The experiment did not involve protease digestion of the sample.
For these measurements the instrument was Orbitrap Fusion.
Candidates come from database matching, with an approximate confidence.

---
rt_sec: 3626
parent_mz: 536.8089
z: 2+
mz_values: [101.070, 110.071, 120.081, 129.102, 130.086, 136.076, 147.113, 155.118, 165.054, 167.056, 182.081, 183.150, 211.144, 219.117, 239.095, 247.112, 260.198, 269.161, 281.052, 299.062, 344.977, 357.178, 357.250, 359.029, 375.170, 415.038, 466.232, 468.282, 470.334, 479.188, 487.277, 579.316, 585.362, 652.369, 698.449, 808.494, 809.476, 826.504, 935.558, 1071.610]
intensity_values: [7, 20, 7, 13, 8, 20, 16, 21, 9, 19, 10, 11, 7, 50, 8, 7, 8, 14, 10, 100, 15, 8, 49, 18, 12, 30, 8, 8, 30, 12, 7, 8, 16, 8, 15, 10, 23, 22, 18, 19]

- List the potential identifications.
  M[+15.9949]VQIDLPIK
Assignment confidence: 99%
Could also be: -

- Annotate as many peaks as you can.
  - a2, 219.117
- y3, 357.250
- y4, 470.334
- y7-17, 809.476
- y7, 826.504
- y1, 147.113
- y5, 585.362
- y6, 698.449
- y1-18, 129.102
- b3, 375.170
- y7-18, 808.494
- internal QID, 357.178
- b6-64, 652.369
- y1-17, 130.086
- y2, 260.198
- immonium Q, 101.070
- b2, 247.112

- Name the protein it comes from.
  A disintegrin and metalloproteinase with thrombospondin motifs 3 (ADAMTS3, O15072), residues 29 to 37.

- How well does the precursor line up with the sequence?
  The deviation from the calculated m/z of 536.8072 is +3.2 ppm.

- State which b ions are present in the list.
  b2 and b3.

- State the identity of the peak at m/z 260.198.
  For m/z 260.198, the assignment is y2: the last 2 residues (IK), charge 1+.